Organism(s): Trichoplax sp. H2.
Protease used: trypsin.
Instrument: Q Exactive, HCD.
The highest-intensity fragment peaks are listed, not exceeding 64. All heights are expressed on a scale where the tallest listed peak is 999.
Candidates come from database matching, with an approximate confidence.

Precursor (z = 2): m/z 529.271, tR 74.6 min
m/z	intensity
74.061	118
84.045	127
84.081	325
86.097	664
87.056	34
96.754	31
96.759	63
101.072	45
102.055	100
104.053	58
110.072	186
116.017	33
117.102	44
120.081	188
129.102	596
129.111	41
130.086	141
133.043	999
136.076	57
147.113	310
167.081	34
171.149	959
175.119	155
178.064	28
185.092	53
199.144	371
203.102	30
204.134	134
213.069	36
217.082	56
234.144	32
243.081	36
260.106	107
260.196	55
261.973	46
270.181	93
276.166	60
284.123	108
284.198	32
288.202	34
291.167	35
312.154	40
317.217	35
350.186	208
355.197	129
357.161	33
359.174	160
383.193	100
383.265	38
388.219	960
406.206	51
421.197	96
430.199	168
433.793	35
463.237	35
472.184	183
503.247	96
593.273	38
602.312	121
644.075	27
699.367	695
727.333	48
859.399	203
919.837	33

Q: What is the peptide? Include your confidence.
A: {"VVC[Carbamidomethyl]PVDPSGK": "firm"}

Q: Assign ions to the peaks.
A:
mz,ion
84.081,imm. K-NH3
129.102,y1-H2O
130.086,y1-NH3
133.043,imm. C(cam)
147.113,y1
167.081,internal PS-H2O
171.149,a2
185.092,internal PS
199.144,b2
204.134,y2
260.106,internal VC[Carbamidomethyl]
291.167,y3
312.154,internal PVD
350.186,y7^2
357.161,internal VC[Carbamidomethyl]P
359.174,b3
388.219,y4
421.197,y8-H2O^2
430.199,y8^2
472.184,internal C[Carbamidomethyl]PVD
503.247,y5
602.312,y6
699.367,y7
859.399,y8

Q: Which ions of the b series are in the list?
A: b2 and b3.

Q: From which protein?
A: isoleucine--tRNA ligase (TRIADDRAFT_25814, B3RWY6, Trichoplax adhaerens), residues 346 to 355.

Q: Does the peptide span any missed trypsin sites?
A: No, none.

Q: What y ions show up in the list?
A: y1, y2, y3, y4, y5, y6, y7 and y8.